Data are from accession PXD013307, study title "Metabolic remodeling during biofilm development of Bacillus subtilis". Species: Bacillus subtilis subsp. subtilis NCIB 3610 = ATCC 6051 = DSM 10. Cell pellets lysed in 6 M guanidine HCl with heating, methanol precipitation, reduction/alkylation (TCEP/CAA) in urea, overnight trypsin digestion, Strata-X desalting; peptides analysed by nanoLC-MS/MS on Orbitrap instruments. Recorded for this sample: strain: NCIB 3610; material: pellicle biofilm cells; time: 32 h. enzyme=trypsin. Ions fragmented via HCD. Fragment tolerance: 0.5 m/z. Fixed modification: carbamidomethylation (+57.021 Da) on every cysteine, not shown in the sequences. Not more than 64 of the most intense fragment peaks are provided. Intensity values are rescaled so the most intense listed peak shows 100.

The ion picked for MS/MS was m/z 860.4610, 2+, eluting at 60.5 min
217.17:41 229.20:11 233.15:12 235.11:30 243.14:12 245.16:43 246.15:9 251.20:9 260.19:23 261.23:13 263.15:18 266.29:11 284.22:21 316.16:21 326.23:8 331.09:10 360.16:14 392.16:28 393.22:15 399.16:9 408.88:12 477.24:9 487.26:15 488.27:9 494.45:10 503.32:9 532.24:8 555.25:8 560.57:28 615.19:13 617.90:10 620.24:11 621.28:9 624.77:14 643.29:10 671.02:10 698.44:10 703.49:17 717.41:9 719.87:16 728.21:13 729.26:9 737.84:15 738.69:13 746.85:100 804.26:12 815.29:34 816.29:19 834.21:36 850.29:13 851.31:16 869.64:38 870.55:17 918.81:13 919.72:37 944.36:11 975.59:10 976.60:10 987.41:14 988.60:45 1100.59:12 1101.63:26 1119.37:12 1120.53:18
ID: IDPFFLHTFDNIIK
Match confidence: confident, 99%
PTMs: none
Formula: C84H122N18O21
Theoretical neutral mass: 1718.9032 Da
Cleavages seen: 7 of 13
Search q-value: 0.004
Protein match: Carbamoyl phosphate synthase arginine-specific large chain (carB, P18185)
Protein positions: 454-467
Taxon: Bacillus subtilis
Order not fixed by the main ion series: I1-D2, T8-D10, N11-I12, I13-K14
Labelled peaks:
m/z 260.19: y2
m/z 487.26: y4
m/z 850.29: y7
m/z 987.41: y8
m/z 494.45: y8++
m/z 746.85: y12++
m/z 229.20: b2
m/z 326.23: b3
m/z 620.24: b5
m/z 243.14: y2-NH3
m/z 1100.59: y9 or b9-H2O
m/z 851.31: prec-H2O++